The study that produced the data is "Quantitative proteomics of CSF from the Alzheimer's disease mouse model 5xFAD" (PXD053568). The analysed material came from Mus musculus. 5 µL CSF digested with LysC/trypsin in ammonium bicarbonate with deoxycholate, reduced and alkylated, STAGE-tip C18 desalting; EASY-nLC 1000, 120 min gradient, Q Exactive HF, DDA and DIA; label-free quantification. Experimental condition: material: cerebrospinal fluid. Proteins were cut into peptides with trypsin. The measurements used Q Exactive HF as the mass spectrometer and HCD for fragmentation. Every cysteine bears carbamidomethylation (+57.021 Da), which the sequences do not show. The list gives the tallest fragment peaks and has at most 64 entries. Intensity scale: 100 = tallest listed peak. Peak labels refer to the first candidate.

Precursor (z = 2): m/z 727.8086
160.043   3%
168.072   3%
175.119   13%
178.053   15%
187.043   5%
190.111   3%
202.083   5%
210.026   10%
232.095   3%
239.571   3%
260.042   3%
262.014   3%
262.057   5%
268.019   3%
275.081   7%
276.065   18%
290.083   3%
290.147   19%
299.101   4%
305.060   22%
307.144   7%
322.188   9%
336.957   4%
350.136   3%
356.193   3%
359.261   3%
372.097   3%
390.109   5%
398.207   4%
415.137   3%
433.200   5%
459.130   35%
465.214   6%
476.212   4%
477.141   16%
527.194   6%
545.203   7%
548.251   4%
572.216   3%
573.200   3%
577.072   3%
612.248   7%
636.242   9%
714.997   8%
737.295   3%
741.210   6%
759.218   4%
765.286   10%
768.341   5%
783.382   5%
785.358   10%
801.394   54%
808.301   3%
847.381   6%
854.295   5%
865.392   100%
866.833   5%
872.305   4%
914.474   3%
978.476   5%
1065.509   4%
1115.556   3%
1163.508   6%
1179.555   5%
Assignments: {"307.144": "y2 +CK", "465.214": "y4 +GT", "612.248": "y5 +M(+15.99)", "768.341": "y7 +GV", "865.392": "y8 +P", "433.200": "y8++", "978.476": "y9 +L", "1065.509": "y10 +S", "1179.555": "y11 +N", "276.065": "b2 +DC", "390.109": "b3 +N", "477.141": "b4 +S", "548.251": "y5-CH4SO", "801.394": "y8-CH4SO", "847.381": "y8-H2O", "914.474": "y9-CH4SO", "1115.556": "y11-CH4SO", "372.097": "b3-H2O", "459.130": "b4-H2O", "572.216": "b5-H2O", "573.200": "b5-NH3", "202.083": "int NS", "275.081": "int CN"}
Best match: DCNSLPGVM(+15.99)GTCK [99%]
Modifications: oxidation on M9; Error: +1.8 ppm; Share of listed intensity explained: 55%; Taxon: Mus musculus; Stretches of unproven order: D1-C2, G7-V8, G10-T11, C12-K13